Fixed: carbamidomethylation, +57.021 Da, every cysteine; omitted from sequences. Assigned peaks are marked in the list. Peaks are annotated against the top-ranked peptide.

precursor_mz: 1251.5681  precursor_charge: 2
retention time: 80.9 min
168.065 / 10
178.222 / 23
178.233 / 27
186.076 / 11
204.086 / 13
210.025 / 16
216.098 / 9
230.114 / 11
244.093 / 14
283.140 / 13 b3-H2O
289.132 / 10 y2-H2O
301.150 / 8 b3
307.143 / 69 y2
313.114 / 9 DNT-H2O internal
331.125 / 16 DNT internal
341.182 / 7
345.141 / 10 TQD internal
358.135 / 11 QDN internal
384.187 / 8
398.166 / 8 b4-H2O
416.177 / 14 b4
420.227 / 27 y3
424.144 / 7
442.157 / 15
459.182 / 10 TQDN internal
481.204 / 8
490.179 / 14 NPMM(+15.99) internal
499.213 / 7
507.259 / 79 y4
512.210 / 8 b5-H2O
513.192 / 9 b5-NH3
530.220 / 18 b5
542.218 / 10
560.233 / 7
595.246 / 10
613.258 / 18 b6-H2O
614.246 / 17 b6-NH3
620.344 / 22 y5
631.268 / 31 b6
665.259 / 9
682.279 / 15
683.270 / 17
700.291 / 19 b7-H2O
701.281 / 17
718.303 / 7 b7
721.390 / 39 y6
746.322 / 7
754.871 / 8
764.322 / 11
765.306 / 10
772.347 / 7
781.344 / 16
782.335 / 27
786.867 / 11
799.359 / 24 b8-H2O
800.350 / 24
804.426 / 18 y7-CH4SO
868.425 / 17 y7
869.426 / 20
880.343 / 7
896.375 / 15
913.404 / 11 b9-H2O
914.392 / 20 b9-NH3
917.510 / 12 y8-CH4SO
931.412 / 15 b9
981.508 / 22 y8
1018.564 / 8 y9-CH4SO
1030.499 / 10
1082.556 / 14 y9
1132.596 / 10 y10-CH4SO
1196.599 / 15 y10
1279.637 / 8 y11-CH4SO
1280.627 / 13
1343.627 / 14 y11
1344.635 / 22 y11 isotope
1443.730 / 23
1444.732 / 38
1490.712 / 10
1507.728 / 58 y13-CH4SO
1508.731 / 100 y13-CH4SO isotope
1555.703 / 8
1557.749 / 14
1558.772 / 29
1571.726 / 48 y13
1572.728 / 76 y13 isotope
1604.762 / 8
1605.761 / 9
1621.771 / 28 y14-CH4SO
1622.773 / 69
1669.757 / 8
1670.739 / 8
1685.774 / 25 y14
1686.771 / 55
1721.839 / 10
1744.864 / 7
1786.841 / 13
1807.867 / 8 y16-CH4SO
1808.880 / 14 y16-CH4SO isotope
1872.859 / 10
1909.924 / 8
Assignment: ATQDNTSVNPMM(+15.99)NTLM(+15.99)TLSLCK (highly likely, 90%) / ATQDNTSVNPM(+15.99)MNTLM(+15.99)TLSLCK (less likely, 10%)
Chemical formula: C100H172N28O38S4; Calculated mass: 2501.1270 Da; Mass error: -2.1 ppm; Explained intensity: 58%; Measured neutral mass: 2501.122 Da

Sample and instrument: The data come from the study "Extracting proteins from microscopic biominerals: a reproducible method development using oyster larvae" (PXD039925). The biological source of the sample is Magallana hongkongensis. Method development for extracting proteins from microscopic biominerals, using the larval shells of the Hong Kong oyster. Shell proteins were extracted and analysed by bottom-up proteomics to establish a reproducible workflow. Conditions of this sample: material: larval shell; time: larva. Protease for the digest: trypsin. The fragmentation method was HCD, and the measurements were made on Orbitrap Fusion Lumos.